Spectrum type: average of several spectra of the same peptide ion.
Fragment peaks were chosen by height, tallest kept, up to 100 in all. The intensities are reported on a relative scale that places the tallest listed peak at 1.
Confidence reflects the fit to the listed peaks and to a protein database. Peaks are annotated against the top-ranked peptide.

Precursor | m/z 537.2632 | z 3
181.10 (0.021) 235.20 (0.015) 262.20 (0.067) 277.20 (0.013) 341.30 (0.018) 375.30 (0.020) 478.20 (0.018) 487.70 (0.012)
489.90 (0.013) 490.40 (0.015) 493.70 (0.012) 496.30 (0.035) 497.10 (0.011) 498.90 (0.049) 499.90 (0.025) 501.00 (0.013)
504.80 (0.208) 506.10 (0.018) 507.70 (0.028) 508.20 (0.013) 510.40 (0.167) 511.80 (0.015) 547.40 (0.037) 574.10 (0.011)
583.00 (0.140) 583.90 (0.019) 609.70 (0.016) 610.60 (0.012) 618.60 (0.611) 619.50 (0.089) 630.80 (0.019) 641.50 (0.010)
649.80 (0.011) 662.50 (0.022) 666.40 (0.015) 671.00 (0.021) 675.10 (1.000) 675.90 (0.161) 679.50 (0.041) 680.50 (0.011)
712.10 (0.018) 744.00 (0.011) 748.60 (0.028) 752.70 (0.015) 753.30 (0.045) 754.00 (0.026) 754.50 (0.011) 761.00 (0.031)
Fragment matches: 510.40 = y4, 547.40 = y9++, 583.00 = y10++ +A, 618.60 = y11++ +A, 675.10 = y12++ +I, 748.60 = y13++ +M[Oxidation], 262.20 = b2 +NM[Oxidation], 679.50 = b12++, 761.00 = b13++ +Y
Sequences that fit:
1. NM[Oxidation]IAAAREAREQYA, 99%
Chemical formula: C66H108N22O23S; Monoisotopic mass: 1608.7678 Da; Protein match: Probable 5-methyltetrahydropteroyltriglutamate--homocysteine methyltransferase (met26, Q9UT19); Residues: 751-764; Taxon: Schizosaccharomyces pombe; Residues the ladder does not order: A6-R10, E11-Q12

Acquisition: Organism: Schizosaccharomyces pombe. Fragmentation used: CID. Low-resolution MS/MS; allow 0.5 m/z on fragment masses.